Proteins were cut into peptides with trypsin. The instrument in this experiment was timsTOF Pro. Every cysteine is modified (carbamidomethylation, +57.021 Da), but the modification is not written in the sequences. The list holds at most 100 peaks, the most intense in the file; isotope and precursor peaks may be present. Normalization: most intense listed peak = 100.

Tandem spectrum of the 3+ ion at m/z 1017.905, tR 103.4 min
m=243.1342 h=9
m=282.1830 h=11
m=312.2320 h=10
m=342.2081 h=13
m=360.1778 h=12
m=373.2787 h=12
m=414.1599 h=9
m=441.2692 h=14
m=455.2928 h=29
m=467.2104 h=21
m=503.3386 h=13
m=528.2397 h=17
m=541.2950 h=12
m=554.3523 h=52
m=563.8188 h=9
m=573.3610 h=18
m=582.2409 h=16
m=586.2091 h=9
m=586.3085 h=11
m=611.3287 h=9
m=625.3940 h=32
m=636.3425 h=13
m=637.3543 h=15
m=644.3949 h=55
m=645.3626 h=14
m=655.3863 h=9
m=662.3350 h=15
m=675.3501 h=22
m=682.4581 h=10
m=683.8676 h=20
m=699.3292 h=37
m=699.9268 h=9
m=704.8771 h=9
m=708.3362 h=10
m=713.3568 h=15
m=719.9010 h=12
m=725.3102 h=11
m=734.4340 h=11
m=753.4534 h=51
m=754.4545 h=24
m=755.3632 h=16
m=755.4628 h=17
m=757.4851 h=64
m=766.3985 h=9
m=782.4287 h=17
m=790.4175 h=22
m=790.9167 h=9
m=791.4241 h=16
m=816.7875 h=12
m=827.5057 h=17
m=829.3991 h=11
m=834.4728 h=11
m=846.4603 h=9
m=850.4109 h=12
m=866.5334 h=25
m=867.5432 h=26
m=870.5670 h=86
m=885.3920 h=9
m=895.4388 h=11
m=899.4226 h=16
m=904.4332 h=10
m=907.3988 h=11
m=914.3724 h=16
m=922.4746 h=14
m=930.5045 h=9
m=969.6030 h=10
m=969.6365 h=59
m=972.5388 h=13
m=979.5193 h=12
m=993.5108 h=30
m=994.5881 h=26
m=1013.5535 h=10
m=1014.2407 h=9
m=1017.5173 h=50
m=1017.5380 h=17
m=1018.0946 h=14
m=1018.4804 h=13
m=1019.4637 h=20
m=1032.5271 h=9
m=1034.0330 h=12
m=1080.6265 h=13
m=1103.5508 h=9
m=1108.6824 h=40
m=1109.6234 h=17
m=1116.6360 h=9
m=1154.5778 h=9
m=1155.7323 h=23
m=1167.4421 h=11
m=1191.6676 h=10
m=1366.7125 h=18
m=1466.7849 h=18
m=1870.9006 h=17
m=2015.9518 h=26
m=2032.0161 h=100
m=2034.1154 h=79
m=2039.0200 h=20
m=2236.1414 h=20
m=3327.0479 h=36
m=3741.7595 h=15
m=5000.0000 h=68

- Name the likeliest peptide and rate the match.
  {"VLVELAQLQDQEVGDGTTSVVIIAAELLK": "secure, 99%"}

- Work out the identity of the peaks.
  [(870.5670, "y8"), (757.4851, "y7"), (969.6365, "y9"), (644.3949, "y6"), (554.3523, "b5"), (753.4534, "b7"), (625.3940, "b6"), (994.5881, "b9"), (867.5432, "b8 isotope"), (866.5334, "b8"), (754.4545, "b7 isotope"), (1155.7323, "y11"), (573.3610, "y5"), (1366.7125, "b12"), (755.4628, "b7 2nd isotope"), (1109.6234, "b10"), (441.2692, "b4"), (373.2787, "y3"), (834.4728, "y17-H2O 2+"), (312.2320, "b3")]

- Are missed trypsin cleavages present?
  No site was missed.